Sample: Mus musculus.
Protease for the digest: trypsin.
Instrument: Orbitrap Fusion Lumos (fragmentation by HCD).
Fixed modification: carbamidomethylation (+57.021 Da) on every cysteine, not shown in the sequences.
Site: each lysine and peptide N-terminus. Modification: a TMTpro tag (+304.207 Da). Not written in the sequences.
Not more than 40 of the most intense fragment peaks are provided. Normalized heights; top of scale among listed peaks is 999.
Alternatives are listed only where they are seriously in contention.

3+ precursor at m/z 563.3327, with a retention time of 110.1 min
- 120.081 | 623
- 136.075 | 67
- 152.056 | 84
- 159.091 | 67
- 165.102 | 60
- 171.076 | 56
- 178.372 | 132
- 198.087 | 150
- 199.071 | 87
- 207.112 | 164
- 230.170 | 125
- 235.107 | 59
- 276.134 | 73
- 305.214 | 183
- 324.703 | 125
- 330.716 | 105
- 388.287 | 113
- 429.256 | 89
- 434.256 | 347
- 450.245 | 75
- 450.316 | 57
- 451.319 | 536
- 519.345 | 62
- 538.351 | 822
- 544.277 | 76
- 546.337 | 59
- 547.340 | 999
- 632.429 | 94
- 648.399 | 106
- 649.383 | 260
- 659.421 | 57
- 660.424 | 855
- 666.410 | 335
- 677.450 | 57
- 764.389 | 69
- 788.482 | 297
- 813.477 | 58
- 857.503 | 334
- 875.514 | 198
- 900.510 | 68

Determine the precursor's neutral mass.
The calculation (m/z − 1.00728) × 3 returns 1686.976 Da.

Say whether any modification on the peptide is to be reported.
The answer is no.

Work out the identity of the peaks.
[(120.081, "imm. F"), (207.112, "internal-SF-CO"), (235.107, "internal-SF"), (276.134, "internal-FQ"), (305.214, "whole tag"), (324.703, "y3-H2O^2+"), (434.256, "b1"), (451.319, "y1"), (519.345, "a2"), (538.351, "y2"), (547.340, "b2"), (632.429, "a3"), (648.399, "y3-H2O"), (649.383, "y3-NH3"), (660.424, "b3"), (666.410, "y3"), (788.482, "b4"), (813.477, "y4"), (857.503, "b5-H2O"), (875.514, "b5"), (900.510, "y5")]

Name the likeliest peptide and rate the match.
1. ELLQSFQSK 99%

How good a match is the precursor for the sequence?
Since the calculated m/z is 563.3340, the error works out to -2.3 ppm.

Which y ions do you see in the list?
y1, y2, y3, y4 and y5.